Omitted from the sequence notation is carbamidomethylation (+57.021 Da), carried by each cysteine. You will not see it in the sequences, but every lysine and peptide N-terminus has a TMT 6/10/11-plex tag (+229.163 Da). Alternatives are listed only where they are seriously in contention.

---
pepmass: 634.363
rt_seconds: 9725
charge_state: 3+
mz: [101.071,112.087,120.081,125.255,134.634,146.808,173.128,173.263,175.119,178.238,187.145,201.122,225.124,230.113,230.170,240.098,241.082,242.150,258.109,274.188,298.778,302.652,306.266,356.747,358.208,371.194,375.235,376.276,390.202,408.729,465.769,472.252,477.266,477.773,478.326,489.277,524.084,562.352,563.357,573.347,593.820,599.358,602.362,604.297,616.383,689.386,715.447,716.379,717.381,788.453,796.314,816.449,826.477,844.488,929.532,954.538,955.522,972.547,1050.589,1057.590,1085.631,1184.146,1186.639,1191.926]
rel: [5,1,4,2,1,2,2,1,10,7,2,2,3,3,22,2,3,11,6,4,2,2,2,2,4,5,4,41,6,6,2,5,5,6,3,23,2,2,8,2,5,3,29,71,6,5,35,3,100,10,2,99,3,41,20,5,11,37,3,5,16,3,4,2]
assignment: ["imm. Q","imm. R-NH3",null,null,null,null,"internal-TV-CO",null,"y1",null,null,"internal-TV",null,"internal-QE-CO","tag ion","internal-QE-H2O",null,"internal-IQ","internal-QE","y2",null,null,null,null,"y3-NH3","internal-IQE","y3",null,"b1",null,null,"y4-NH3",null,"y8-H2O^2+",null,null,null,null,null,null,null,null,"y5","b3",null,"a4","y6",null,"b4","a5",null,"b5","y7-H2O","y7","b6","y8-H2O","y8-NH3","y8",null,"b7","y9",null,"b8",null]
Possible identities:
1. CVDLVIQELINTVR	near certain
Modifications: only the fixed ones
Monoisotopic mass: 1900.0655 Da
Share of listed intensity explained: 79%
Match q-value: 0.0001
Protein: dynamin GTPase (DNM2, A0ABI8AL26)
Protein positions: 427-440
Taxon: Felis catus

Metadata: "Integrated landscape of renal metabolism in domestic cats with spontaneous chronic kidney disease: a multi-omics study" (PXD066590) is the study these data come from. The material is from Felis catus. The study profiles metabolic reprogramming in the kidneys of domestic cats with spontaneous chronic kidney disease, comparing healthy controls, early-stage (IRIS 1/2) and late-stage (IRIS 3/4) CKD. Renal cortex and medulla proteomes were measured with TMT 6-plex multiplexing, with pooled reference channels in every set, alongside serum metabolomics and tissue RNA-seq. Sample details: material: kidney medulla. The protein sample was treated with trypsin for digestion. Instrument = Orbitrap Fusion Lumos.